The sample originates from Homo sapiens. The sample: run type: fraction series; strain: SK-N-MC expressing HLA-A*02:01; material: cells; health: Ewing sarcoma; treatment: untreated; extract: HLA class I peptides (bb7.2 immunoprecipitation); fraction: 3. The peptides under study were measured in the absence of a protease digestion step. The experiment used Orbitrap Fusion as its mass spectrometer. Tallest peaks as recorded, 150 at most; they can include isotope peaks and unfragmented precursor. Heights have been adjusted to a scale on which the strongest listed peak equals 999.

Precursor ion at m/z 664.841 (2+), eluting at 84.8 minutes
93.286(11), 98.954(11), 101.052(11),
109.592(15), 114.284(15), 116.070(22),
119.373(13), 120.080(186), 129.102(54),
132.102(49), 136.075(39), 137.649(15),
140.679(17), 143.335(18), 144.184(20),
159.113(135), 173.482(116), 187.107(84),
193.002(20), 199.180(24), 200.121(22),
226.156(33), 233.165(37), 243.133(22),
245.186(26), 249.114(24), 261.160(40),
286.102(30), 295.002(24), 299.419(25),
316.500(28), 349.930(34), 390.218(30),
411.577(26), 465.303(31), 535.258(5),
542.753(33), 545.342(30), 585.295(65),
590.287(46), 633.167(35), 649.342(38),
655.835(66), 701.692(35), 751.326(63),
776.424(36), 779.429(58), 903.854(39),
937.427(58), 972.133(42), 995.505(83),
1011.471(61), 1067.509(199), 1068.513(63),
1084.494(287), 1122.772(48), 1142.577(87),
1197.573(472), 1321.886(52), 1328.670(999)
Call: SVFSESGKDFLL [firm]
Modifications: none | Elemental formula: C61H93N13O20 | Calculated monoisotopic mass: 1327.6660 Da | Explained intensity: 64% | Bond coverage: 6 of 11 | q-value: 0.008 | Taxon: Homo sapiens | Order not shown by the fragments: S1-V2, S4-E5, S6-D9
Fragment assignments: {"120.080": "Imm-F", "132.102": "y1", "159.113": "a2", "187.107": "b2", "233.165": "internal-FL-CO", "245.186": "y2", "261.160": "internal-FL", "390.218": "y7^2+", "542.753": "b10^2+", "590.287": "b11-H2O^2+", "655.835": "precursor-H2O^2+", "779.429": "y7", "937.427": "b9", "995.505": "y9", "1084.494": "b10", "1142.577": "y10", "1197.573": "b11", "1328.670": "precursor"}